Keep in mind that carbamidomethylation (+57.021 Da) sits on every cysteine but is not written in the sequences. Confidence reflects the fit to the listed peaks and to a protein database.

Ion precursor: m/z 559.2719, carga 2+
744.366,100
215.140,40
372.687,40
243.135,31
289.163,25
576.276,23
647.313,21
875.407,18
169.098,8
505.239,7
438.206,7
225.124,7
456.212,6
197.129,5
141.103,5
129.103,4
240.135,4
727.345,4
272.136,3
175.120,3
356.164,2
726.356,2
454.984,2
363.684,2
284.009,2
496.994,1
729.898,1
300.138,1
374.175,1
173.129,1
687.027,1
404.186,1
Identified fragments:
y1 +R	175.12
y2 +N	289.16
y3 +D	404.19
y4 +T	505.24
y5 +A	576.28
y6 +A	647.31
y7 +P	744.37
y7^2	372.69
y8 +M	875.41
y8^2	438.21
b2 +EI	243.14
b3 +M	374.18
y2-17	272.14
y7-18	726.36
y7-17	727.35
y7-18^2	363.68
b2-18	225.12
b3-18	356.16
a2	215.14
int PA-28	141.10
int PA	169.10
int PAA	240.14
int MPA	300.14
int PAATD	456.21
Rank 1: EIMPAATDNR, 99%
Mods: none | Chemical formula: C45H76N14O17S | Calculated monoisotopic mass: 1116.5234 Da | Intensity explained: 95% | Bond coverage: 8 of 9 | Source protein: Aminoacylase-1 (ACY1, Q03154) | Organism: Homo sapiens | Precursor neutral mass: 1116.529 Da | Residues whose order the peaks leave open: E1-I2

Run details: Sample source (organism): Homo sapiens. Fragmentation was carried out by HCD.